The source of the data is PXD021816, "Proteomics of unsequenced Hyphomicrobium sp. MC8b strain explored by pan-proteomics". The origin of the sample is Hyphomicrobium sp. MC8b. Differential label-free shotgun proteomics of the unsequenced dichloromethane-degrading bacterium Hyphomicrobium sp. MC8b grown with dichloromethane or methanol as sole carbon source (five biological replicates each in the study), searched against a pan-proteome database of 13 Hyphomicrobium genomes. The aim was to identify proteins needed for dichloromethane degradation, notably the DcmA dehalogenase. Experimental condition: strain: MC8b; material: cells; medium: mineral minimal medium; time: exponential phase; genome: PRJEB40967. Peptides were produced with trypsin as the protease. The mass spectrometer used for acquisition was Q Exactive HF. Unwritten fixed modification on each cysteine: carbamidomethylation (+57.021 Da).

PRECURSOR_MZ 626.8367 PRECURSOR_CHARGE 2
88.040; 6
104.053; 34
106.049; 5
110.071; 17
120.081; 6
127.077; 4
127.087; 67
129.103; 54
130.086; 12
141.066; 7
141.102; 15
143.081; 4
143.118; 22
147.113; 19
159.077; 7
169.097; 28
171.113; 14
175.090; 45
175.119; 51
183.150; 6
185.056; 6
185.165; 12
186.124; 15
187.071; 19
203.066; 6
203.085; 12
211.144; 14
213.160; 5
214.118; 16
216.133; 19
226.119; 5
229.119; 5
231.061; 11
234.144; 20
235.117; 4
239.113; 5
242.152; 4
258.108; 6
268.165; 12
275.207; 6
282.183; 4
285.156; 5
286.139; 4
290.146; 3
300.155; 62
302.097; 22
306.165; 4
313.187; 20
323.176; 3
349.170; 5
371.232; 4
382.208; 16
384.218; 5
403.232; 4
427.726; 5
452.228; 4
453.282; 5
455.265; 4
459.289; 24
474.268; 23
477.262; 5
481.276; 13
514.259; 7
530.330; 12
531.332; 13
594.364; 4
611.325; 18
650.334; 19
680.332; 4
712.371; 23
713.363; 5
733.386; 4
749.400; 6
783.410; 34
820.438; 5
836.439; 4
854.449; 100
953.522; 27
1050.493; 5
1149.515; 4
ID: ADLVAATHALDR
Reliability: firm, 99%
PTMs: none | Chemical formula: C53H89N17O18 | Monoisotopic mass: 1251.6571 Da | Mass error: +1.4 ppm | Explained intensity: 36% | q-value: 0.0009 | Source protein: Family 5 extracellular solute-binding protein (HYPDE_37418, N0BGA0) | Location: 576-587 | Residues the ladder does not order: A1-D2
Peaks accounted for: 88.040 imm. D, 110.071 imm. H, 159.077 a2, 175.119 y1, 187.071 b2, 242.152 int VAA, 290.146 y2, 300.155 b3, 403.232 y3, 427.726 y8++, 474.268 y4, 477.262 y9++, 611.325 y5, 712.371 y6, 783.410 y7, 836.439 y8-H2O, 854.449 y8, 953.522 y9